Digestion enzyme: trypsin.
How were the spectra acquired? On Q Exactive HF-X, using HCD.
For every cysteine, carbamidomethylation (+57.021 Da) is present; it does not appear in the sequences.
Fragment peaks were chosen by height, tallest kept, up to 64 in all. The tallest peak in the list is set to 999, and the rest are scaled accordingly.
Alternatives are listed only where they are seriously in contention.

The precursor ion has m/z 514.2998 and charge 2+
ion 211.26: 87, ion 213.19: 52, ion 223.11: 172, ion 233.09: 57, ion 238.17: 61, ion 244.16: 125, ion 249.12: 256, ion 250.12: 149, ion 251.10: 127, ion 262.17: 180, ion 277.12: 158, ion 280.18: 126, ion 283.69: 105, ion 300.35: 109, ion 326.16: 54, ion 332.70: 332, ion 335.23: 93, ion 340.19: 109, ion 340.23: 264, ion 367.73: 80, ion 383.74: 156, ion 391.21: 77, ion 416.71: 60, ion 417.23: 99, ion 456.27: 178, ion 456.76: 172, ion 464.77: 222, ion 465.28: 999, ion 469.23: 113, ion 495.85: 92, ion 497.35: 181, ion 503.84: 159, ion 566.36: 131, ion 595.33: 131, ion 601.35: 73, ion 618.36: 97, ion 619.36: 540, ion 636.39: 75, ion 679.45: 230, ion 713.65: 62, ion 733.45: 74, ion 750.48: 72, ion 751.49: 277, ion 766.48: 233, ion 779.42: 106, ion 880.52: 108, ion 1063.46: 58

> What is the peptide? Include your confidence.
FEK[+4.0251]PLEEK[+4.0251], probability 0.99

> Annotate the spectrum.
249.12 a2+ | 262.17 y2-H2O+ | 277.12 b2+ | 280.18 y2+ | 340.19 int. PLE | 367.73 y6-NH3++ | 391.21 y3-H2O+ | 469.23 int. PLEE | 601.35 y5-H2O+ | 619.36 y5+ | 751.49 y6+ | 880.52 y7+

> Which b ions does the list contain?
b2.